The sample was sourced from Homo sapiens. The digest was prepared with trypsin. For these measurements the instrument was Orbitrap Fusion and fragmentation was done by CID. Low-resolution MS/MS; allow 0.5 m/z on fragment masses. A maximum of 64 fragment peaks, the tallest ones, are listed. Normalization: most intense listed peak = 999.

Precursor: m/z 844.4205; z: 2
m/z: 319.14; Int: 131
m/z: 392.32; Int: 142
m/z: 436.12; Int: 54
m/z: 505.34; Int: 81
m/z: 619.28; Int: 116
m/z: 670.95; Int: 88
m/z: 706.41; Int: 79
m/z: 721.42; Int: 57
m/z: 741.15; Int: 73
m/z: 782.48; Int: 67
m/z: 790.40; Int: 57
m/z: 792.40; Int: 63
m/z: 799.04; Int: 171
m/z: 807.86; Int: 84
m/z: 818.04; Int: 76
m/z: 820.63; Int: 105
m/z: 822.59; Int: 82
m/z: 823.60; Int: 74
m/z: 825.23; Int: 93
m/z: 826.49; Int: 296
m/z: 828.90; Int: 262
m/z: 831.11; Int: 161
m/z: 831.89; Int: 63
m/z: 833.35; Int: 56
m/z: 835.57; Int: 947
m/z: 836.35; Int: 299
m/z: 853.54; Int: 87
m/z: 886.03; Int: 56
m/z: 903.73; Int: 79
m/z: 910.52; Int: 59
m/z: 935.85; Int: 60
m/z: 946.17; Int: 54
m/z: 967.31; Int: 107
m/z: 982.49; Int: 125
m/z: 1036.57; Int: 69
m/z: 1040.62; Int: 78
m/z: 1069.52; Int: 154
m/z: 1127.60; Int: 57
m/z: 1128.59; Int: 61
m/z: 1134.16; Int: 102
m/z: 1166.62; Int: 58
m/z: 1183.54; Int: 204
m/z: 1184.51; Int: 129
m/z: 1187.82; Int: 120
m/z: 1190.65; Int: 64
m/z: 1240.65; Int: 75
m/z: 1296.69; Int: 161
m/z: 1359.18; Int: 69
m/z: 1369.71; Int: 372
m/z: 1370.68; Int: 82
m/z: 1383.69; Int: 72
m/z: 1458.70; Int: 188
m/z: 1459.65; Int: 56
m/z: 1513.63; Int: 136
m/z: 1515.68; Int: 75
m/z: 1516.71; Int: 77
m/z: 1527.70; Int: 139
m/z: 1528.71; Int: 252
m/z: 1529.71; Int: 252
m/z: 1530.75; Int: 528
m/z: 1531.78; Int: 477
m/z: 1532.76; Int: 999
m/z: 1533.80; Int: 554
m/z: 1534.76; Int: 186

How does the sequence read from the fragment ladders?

Precursor neutral mass is 1686.826 Da (m/z 844.4205, charge state 2+).

From the C-terminus, the y series, with water plus one proton (19.018) as its origin:
y? 319.14: +300.12 = maybe H + Y, or N + W; order not shown
y? 721.42: +402.28 = a gap, left open
y? 982.49: +261.07 = maybe C(+57.02) + T, or F + N, or M(+15.99) + N; order not shown
y? 1069.52: +87.03 = S
y? 1183.54: +114.02 = N
y? 1296.69: +113.15 = L/I
MH+ minus the last y ion: 391.14 = S with the terminal +304.21

The b-ion series, read from the N-terminus, with a start of 1.007 (one proton):
b1 392.32: +391.31 = S with the terminal +304.21
b2 505.34: +113.02 = L/I
b3 619.28: +113.94 = N
b4 706.41: +87.13 = S
b5 853.54: +147.13 = F
b6 910.52: +56.98 = G
b8 1127.60: +217.08 = maybe C(+57.02) + G; order not shown
b9 1240.65: +113.05 = L/I
b10 1369.71: +129.06 = E
b12 1513.63: +143.92 = maybe G + S; order not shown
Taking water and the last b ion from MH+ leaves 156.19 = R

From b 910.52, y 721.42 and the neutral mass: 56.90 = G
From b 1127.60, y 721.42 and the neutral mass: 160.18 = C(+57.02)

So far the sequence reads [TMTpro]-SLNSFGGC[Carbamidomethyl]LE[gap 143.92]R, with masses in place of the unread parts. L is written for L/I.

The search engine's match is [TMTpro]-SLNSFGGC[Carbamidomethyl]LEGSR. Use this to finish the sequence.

GS accounts for the 143.92 gap (calc. 144.053).
Its calculated mass is 1686.832 Da, and the precursor gives 1686.826.

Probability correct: 99%
Peak annotations:
prec-H2O^2: 835.57
b10: 1369.71
y11: 1183.54
y12: 1296.69
y10: 1069.52
b1: 392.32
b12: 1513.63
y3: 319.14
y11 13C: 1184.51
y9: 982.49
b3: 619.28
b5: 853.54
b10 13C: 1370.68
b2: 505.34
b4: 706.41
b9: 1240.65
b6: 910.52
y11-NH3: 1166.62
y6: 721.42
b8: 1127.60